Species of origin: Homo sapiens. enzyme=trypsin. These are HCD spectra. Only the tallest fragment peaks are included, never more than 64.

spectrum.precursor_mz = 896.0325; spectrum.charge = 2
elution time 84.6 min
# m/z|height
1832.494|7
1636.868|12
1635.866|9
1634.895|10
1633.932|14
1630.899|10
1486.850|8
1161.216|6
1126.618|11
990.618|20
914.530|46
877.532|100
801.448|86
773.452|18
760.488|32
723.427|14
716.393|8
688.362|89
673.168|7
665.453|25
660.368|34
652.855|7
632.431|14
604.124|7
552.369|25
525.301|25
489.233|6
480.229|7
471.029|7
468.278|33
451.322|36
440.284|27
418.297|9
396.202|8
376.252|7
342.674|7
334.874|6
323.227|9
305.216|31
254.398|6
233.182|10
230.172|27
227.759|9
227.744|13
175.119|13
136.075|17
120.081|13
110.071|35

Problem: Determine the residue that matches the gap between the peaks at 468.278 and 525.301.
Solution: The residue mass of glycine (G) is 57.021, which matches the gap of 57.023.

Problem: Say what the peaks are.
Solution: 136.075 imm Y, 305.216 whole tag, 440.284 a(1), 451.322 y(1), 468.278 b(1), 525.301 b(2), 552.369 y(2), 660.368 a(3), 665.453 y(3), 688.362 b(3), 773.452 a(4), 801.448 b(4), 877.532 y(5), 914.530 b(5), 990.618 y(6), 1126.618 b(7)

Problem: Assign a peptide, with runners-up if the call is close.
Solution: (tmtpro)-YGYILPDITK(tmtpro) [almost certain, 99%]

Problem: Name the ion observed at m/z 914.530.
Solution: That's b(5) at m/z 914.530, in other words the first 5 residues (YGYIL), charge 1+.